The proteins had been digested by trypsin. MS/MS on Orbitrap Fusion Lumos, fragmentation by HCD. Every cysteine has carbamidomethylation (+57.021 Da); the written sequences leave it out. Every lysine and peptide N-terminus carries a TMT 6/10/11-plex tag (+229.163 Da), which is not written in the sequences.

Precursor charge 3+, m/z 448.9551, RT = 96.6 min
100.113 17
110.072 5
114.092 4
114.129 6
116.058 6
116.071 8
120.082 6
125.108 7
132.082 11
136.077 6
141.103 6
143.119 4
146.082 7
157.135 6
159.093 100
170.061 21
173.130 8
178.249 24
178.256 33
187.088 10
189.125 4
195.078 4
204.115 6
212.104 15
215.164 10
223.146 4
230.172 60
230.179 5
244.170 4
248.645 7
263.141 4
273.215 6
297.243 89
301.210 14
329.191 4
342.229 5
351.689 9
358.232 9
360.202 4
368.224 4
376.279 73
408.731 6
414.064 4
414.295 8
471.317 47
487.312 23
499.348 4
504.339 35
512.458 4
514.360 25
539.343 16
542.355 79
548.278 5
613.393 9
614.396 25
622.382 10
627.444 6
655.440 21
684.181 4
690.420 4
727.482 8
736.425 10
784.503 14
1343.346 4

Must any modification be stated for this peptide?
Modifications to report: none.

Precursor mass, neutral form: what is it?
1343.843 Da, obtained as 3 × (m/z − 1.00728).

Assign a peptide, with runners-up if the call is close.
ALGALWQK
Match probability: 99%

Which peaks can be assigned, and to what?
159.093 = imm(W), 230.172 = cleaved tag, 273.215 = a1, 301.210 = b1, 376.279 = y1, 414.295 = b2, 471.317 = b3, 487.312 = y2-NH3, 504.339 = y2, 514.360 = a4, 542.355 = b4, 627.444 = a5, 655.440 = b5, 690.420 = y3

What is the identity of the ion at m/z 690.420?
It is y3 at m/z 690.420: the last 3 residues (WQK), charge 1+.

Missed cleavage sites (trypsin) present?
Missed cleavages: none.

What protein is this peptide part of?
FAD dependent oxidoreductase (Dhaf_3145, B8G1B5), residues 50 to 57.